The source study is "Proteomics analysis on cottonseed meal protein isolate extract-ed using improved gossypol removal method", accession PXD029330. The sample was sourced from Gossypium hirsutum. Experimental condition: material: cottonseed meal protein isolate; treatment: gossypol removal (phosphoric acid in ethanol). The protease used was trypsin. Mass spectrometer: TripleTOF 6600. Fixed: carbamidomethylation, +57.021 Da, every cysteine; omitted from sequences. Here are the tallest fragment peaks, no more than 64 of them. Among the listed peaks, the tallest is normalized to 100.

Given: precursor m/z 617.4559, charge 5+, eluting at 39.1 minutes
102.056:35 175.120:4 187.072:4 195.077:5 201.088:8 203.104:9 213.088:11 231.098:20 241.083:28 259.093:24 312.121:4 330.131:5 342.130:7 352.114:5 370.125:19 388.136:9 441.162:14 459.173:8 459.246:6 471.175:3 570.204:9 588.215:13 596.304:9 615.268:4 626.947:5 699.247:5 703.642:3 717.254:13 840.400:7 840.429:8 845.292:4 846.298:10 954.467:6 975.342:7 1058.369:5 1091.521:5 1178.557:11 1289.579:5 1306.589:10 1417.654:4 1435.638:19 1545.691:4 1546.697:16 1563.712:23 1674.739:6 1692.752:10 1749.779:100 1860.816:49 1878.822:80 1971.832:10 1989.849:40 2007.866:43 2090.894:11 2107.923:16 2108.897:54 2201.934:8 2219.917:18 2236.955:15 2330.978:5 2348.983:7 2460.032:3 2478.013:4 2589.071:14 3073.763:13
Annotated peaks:
175.120 y1 +R
459.246 y3 +FH
596.304 y4 +H
840.429 y6 +PF
954.467 y7 +N
1091.521 y8 +H
1178.557 y9 +S
1435.638 y11 +EQ
1563.712 y12 +Q
1692.752 y13 +E
1749.779 y14 +G
1878.822 y15 +E
626.947 y15+++
2007.866 y16 +E
2108.897 y17 +T
703.642 y17+++
259.093 b2 +EE
388.136 b3 +E
459.173 b4 +A
588.215 b5 +E
717.254 b6 +E
846.298 b7 +E
975.342 b8 +E
1289.579 y10-NH3
1417.654 y11-H2O
1545.691 y12-H2O
1546.697 y12-NH3
1674.739 y13-H2O
1860.816 y15-H2O
1989.849 y16-H2O
2090.894 y17-H2O
2219.917 y18-H2O
2348.983 y19-H2O
2478.013 y20-H2O
241.083 b2-H2O
370.125 b3-H2O
441.162 b4-H2O
570.204 b5-H2O
699.247 b6-H2O
1058.369 b9-H2O
102.056 a1
231.098 a2
187.072 EG internal
201.088 EA internal
312.121 EEA-H2O internal
330.131 EEA internal
Matches:
* EEEAEEEETEEGEQEQSHNPFHFHR: 0.99
Modifications: none
Molecular formula: C128H179N37O53
Precursor mass error: -0.6 ppm
Explained intensity: 84%
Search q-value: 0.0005
Measured neutral mass: 3082.243 Da
Order taken from the database: E15-Q16, P20-F21, F23-H24